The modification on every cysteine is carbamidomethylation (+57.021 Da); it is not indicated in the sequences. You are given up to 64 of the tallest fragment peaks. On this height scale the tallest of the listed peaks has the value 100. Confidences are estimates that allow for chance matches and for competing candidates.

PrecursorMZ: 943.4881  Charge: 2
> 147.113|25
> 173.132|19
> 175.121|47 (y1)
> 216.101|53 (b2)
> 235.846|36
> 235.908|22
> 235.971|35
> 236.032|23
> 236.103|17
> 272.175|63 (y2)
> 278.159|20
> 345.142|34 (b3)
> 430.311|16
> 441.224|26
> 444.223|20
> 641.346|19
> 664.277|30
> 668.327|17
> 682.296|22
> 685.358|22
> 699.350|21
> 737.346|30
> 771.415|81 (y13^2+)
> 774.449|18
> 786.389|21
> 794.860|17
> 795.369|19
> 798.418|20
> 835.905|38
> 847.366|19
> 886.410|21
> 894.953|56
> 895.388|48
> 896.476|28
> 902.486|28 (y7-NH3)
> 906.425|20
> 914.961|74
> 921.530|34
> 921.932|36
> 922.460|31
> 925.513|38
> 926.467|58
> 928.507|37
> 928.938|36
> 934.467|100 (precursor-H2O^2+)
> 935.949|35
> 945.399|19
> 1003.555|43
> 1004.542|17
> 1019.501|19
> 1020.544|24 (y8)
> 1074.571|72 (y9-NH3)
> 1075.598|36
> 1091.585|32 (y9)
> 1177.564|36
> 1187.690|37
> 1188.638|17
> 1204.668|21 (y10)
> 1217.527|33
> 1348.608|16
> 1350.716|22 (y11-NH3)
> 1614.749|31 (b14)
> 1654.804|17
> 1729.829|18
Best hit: SQESSYIATQYSLRPR (strong, 90%)
Molecular formula: C81H128N24O28; Mass error: +15.2 ppm; Matched intensity: 30%; Backbone bonds with an ion: 7 of 15; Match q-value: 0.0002; Source protein: Delta(14)-sterol reductase LBR (LBR, Q14739); Protein positions: 156-171; Neutral mass: 1884.962 Da

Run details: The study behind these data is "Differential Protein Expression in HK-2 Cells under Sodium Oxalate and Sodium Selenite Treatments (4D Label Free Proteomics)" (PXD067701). The sample under study is from Homo sapiens. Experimental condition: strain: HK-2; material: cells. Proteolysis: trypsin. Fragmentation by HCD; spectra measured on Q Exactive.